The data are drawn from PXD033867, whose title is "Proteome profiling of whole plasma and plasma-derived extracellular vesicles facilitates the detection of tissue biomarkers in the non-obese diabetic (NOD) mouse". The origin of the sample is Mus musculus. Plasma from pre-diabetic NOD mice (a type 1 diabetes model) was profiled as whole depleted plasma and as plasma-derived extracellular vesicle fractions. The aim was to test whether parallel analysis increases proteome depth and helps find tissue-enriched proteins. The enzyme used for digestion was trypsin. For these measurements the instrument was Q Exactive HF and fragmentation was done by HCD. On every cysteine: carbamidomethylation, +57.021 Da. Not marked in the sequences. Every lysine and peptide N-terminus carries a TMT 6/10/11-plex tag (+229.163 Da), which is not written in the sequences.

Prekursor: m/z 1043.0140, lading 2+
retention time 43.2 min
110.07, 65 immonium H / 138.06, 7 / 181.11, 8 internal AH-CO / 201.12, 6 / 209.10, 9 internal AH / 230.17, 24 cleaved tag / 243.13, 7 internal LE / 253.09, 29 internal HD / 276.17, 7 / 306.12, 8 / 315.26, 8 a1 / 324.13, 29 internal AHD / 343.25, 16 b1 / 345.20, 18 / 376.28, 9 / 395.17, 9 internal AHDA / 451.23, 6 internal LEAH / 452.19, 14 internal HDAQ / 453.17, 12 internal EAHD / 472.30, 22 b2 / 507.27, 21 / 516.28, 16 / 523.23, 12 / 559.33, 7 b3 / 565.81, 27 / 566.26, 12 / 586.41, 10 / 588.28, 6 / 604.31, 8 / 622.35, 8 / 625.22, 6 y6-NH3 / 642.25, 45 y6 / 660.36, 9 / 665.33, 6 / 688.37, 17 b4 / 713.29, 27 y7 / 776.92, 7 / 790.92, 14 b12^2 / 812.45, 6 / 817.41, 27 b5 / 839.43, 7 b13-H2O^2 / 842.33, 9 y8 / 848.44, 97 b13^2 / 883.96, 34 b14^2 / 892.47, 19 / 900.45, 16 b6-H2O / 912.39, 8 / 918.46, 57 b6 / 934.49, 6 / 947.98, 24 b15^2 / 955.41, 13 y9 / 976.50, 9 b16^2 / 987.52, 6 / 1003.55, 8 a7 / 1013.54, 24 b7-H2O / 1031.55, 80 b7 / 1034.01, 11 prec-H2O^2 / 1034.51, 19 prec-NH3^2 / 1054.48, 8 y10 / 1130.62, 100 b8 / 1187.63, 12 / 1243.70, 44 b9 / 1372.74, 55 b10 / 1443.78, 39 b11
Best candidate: LESEETIVLEAHDAQGD - secure, 99%
Chemical formula: C85[13C]4H142N21[15N]O35 | Precursor mass error: +1.1 ppm | Intensity explained: 81% | Bonds covered: 16 of 16 | From protein: Complement C3 (C3, P01027) | Position in protein: 38-54 | Organism: Mus musculus | Precursor neutral mass: 2084.013 Da | Termini: one end was not made by the enzyme | Stretches of unproven order: none